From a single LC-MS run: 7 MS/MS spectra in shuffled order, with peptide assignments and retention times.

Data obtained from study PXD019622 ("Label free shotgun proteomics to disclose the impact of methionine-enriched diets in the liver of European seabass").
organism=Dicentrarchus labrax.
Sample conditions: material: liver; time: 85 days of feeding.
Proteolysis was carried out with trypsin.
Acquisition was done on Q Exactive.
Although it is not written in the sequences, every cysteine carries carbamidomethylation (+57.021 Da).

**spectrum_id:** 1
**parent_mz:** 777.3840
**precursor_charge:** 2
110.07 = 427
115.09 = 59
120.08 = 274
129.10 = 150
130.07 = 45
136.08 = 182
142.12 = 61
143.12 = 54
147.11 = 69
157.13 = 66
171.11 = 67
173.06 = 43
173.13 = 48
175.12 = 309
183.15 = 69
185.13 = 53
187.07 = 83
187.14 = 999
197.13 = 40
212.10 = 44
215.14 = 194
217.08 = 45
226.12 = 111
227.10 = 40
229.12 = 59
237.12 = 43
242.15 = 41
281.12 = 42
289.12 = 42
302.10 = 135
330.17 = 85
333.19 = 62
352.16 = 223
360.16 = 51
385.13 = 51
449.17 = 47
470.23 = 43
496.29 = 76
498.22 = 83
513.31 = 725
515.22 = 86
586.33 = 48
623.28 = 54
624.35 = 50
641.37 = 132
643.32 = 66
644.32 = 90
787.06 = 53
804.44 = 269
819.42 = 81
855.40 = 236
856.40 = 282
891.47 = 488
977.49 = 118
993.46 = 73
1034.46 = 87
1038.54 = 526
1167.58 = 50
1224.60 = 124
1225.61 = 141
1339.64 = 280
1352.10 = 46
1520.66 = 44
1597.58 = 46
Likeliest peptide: TLDGEFSYQPGALR (prob. 99%)
Fragment assignments:
m/z 120.08: imm. F
m/z 136.08: imm. Y
m/z 157.13: int(AL-CO)
m/z 173.06: int(DG)
m/z 175.12: y(1)
m/z 185.13: int(AL)
m/z 187.07: int(GE)
m/z 187.14: a(2)
m/z 197.13: b(2)-H2O
m/z 215.14: b(2)
m/z 226.12: int(QP)
m/z 229.12: int(LD)
m/z 242.15: int(GAL)
m/z 302.10: int(DGE)
m/z 330.17: b(3)
m/z 449.17: int(DGEF)
m/z 496.29: y(5)-NH3
m/z 498.22: b(5)-H2O
m/z 513.31: y(5)
m/z 624.35: y(6)-NH3
m/z 641.37: y(6)
m/z 804.44: y(7)
m/z 891.47: y(8)
m/z 1038.54: y(9)
m/z 1167.58: y(10)
m/z 1224.60: y(11)
m/z 1225.61: y(11)+i
m/z 1339.64: y(12)
Elution time: 84.3 minutes

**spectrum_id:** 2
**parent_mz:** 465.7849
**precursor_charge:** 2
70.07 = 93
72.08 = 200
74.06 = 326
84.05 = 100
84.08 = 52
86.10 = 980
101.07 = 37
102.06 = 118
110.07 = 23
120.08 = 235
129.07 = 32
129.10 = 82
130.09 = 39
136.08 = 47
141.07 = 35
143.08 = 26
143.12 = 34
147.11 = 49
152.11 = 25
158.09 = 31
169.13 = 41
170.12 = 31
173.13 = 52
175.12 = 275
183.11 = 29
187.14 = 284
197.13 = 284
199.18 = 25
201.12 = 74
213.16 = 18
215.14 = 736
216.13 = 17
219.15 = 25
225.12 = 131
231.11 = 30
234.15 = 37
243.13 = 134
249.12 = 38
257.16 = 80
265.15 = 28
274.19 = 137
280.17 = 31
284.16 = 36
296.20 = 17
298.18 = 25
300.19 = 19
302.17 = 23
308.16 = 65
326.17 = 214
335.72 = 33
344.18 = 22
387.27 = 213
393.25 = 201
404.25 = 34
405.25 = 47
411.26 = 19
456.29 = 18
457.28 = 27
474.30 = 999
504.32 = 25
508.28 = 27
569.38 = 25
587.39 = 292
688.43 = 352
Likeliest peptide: ELTLSLVR (prob. 99%)
Fragment assignments:
m/z 72.08: imm. V
m/z 74.06: imm. T
m/z 84.05: imm. E-H2O
m/z 86.10: imm. L/I
m/z 102.06: a(1)
m/z 158.09: y(1)-NH3
m/z 173.13: int(LS-CO)
m/z 175.12: y(1)
m/z 183.11: int(LS-H2O)
m/z 201.12: int(LS)
m/z 213.16: int(LV)
m/z 215.14: a(2)
m/z 225.12: b(2)-H2O
m/z 243.13: b(2)
m/z 257.16: y(2)-NH3
m/z 274.19: y(2)
m/z 284.16: int(TLS-H2O)
m/z 300.19: int(SLV)
m/z 302.17: int(TLS)
m/z 326.17: b(3)-H2O
m/z 335.72: y(6)-H2O^2
m/z 344.18: b(3)
m/z 387.27: y(3)
m/z 456.29: y(4)-H2O
m/z 474.30: y(4)
m/z 569.38: y(5)-H2O
m/z 587.39: y(5)
m/z 688.43: y(6)
Elution time: 81.8 minutes

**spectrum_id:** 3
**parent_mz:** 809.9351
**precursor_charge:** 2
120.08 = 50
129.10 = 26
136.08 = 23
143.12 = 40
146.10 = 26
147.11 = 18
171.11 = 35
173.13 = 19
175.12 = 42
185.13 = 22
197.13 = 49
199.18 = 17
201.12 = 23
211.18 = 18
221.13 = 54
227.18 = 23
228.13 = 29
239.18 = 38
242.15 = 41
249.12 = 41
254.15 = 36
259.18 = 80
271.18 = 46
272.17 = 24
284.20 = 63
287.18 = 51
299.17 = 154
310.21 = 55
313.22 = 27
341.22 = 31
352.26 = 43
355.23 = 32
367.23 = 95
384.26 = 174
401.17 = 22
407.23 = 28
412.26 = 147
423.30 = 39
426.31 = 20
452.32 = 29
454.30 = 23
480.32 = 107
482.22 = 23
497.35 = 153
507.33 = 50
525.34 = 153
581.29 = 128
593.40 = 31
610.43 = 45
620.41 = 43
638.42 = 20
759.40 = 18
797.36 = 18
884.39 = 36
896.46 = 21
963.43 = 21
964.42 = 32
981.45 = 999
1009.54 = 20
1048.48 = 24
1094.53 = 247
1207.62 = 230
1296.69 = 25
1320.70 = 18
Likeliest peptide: AGLGILLPSTDVCFR (prob. 99%)
Fragment assignments:
m/z 120.08: imm. F
m/z 143.12: int(GL-CO)
m/z 171.11: int(GL)
m/z 175.12: y(1)
m/z 199.18: int(IL-CO)
m/z 227.18: int(IL)
m/z 228.13: int(GLG)
m/z 242.15: b(3)
m/z 271.18: a(4)
m/z 284.20: int(LGI)
m/z 299.17: b(4)
m/z 341.22: int(GLGI)
m/z 384.26: a(5)
m/z 401.17: int(PSTD)
m/z 412.26: b(5)
m/z 482.22: y(3)
m/z 497.35: a(6)
m/z 507.33: b(6)-H2O
m/z 525.34: b(6)
m/z 581.29: y(4)
m/z 610.43: a(7)
m/z 620.41: b(7)-H2O
m/z 638.42: b(7)
m/z 797.36: y(6)
m/z 884.39: y(7)
m/z 963.43: y(8)-H2O
m/z 964.42: y(8)-NH3
m/z 981.45: y(8)
m/z 1094.53: y(9)
m/z 1207.62: y(10)
m/z 1320.70: y(11)
Elution time: 127.7 minutes

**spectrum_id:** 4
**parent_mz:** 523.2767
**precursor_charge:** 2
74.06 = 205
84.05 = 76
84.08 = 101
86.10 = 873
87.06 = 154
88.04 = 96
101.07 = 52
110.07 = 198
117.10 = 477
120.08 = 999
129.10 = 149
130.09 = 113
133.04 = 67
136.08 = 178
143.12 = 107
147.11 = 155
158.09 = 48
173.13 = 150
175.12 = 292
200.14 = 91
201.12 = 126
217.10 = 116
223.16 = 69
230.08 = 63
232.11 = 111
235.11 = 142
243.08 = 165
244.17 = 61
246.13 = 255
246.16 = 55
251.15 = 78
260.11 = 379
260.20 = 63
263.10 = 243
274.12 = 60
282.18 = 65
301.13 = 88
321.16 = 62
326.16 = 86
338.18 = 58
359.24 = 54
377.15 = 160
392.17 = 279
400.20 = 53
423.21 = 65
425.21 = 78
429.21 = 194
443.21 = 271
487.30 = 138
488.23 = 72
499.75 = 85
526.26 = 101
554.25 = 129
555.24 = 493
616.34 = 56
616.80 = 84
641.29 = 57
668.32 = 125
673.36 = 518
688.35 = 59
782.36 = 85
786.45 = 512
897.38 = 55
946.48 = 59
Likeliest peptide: VCLGEQLAR (prob. 99%)
Fragment assignments:
m/z 84.05: imm. E-H2O
m/z 86.10: imm. L/I
m/z 101.07: imm. Q
m/z 133.04: imm. C(cam)
m/z 158.09: y(1)-NH3
m/z 175.12: y(1)
m/z 232.11: a(2)
m/z 246.16: y(2)
m/z 260.11: b(2)
m/z 359.24: y(3)
m/z 487.30: y(4)
m/z 616.34: y(5)
m/z 673.36: y(6)
m/z 786.45: y(7)
m/z 946.48: y(8)
Likely interfering peptide: RHEMPPHIYAITDTSYR, 4+, precursor 522.51. Ions: y(2) 338.18, b(3) 423.21, y(3) 425.21, y(4) 526.26, b(4) 554.25, y(5) 641.29
Elution time: 45.4 minutes

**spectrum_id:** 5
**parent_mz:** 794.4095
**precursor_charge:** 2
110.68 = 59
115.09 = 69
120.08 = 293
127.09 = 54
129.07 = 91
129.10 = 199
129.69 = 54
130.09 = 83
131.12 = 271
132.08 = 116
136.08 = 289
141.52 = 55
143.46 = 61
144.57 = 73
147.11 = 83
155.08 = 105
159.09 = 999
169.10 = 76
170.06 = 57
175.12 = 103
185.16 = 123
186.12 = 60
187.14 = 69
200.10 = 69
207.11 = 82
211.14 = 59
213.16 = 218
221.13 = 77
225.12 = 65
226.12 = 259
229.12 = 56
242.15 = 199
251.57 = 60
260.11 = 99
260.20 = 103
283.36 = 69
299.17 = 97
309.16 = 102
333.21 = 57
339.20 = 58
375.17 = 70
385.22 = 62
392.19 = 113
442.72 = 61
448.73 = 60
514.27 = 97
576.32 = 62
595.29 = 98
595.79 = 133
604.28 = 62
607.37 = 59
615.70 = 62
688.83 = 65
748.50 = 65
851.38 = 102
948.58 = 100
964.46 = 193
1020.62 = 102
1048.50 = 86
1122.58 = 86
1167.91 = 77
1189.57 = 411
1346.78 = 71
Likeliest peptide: VLWPQLCDAINMK (prob. 90%)
Fragment assignments:
m/z 129.10: y(1)-H2O
m/z 130.09: y(1)-NH3
m/z 147.11: y(1)
m/z 159.09: imm. W
m/z 185.16: a(2)
m/z 213.16: b(2)
m/z 299.17: int(AIN)
m/z 339.20: int(PQL)
m/z 375.17: y(3)-NH3
m/z 392.19: y(3)
m/z 576.32: y(5)
m/z 595.29: y(10)^2
m/z 595.79: y(10)^2+i
m/z 851.38: y(7)
m/z 964.46: y(8)
m/z 1189.57: y(10)
Elution time: 124.9 minutes

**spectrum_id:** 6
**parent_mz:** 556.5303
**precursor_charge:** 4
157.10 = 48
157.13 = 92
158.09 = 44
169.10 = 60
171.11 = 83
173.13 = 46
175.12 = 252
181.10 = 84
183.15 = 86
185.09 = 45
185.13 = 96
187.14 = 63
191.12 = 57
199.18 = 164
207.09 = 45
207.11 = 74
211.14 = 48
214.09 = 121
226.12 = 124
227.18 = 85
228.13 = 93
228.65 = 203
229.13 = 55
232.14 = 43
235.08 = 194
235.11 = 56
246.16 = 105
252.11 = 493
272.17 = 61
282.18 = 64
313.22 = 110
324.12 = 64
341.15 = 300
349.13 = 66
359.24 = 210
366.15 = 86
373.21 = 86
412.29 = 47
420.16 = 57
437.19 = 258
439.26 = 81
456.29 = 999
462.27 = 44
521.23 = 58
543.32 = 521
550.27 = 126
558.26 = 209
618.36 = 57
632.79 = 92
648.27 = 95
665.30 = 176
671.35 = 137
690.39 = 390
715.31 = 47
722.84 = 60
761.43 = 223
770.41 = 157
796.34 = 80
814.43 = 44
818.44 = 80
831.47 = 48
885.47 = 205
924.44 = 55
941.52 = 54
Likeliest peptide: NHNAIDMKPQDPTAFSPLAR (prob. 99%)
Fragment assignments:
m/z 157.10: int(SP-CO)
m/z 157.13: int(AI-CO)
m/z 158.09: y(1)-NH3
m/z 175.12: y(1)
m/z 183.15: int(PL-CO)
m/z 185.09: int(SP)
m/z 185.13: int(AI)
m/z 207.11: int(FS-CO)
m/z 211.14: int(PL)
m/z 226.12: int(PQ)
m/z 228.65: y(4)^2
m/z 229.13: y(2)-NH3
m/z 235.08: b(2)-NH3
m/z 235.11: int(FS)
m/z 246.16: y(2)
m/z 252.11: b(2)
m/z 272.17: y(5)^2
m/z 282.18: int(PLA)
m/z 341.15: int(PQD)
m/z 349.13: b(3)-NH3
m/z 359.24: y(3)
m/z 366.15: b(3)
m/z 420.16: b(4)-NH3
m/z 437.19: b(4)
m/z 439.26: y(4)-NH3
m/z 456.29: y(4)
m/z 543.32: y(5)
m/z 550.27: b(5)
m/z 632.79: b(11)^2
m/z 648.27: b(6)-NH3
m/z 665.30: b(6)
m/z 690.39: y(6)
m/z 722.84: b(13)-H2O^2
m/z 761.43: y(7)
m/z 796.34: b(7)
m/z 924.44: b(8)
m/z 941.52: y(9)-H2O
Elution time: 67.8 minutes

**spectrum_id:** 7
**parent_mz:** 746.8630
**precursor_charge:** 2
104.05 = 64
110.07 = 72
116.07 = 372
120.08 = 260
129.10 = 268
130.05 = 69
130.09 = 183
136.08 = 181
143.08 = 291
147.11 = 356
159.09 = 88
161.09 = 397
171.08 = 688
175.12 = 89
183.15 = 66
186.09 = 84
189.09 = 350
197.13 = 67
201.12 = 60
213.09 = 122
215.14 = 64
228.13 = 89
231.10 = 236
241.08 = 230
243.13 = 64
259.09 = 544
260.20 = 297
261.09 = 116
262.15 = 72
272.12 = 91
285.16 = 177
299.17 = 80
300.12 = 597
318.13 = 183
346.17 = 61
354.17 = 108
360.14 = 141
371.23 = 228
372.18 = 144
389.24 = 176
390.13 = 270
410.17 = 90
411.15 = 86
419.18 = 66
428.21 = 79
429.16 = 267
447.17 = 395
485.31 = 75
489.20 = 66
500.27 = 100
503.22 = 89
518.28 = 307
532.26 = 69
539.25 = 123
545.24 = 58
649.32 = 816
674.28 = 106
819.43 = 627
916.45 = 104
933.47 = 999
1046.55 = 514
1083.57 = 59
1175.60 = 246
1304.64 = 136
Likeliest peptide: STEELNAVMEELK (prob. 99%)
Fragment assignments:
m/z 104.05: imm. M
m/z 129.10: y(1)-H2O
m/z 130.09: y(1)-NH3
m/z 147.11: y(1)
m/z 161.09: a(2)
m/z 171.08: b(2)-H2O
m/z 186.09: int(NA)
m/z 189.09: b(2)
m/z 213.09: int(TE-H2O)
m/z 215.14: int(EL-CO)
m/z 228.13: int(LN)
m/z 231.10: int(TE)
m/z 241.08: int(EE-H2O)
m/z 243.13: int(EL)
m/z 259.09: int(EE)
m/z 260.20: y(2)
m/z 261.09: int(ME)
m/z 285.16: int(NAV)
m/z 299.17: int(LNA)
m/z 300.12: b(3)-H2O
m/z 318.13: b(3)
m/z 354.17: int(EEL-H2O)
m/z 360.14: int(TEE)
m/z 371.23: y(3)-H2O
m/z 372.18: int(EEL)
m/z 389.24: y(3)
m/z 390.13: int(MEE)
m/z 419.18: a(4)
m/z 428.21: int(ELNA)
m/z 429.16: b(4)-H2O
m/z 447.17: b(4)
m/z 489.20: int(VMEE)
m/z 500.27: y(4)-H2O
m/z 503.22: int(MEEL)
m/z 518.28: y(4)
m/z 649.32: y(5)
m/z 819.43: y(7)
m/z 916.45: y(8)-NH3
m/z 933.47: y(8)
m/z 1046.55: y(9)
m/z 1175.60: y(10)
m/z 1304.64: y(11)
Elution time: 105.7 minutes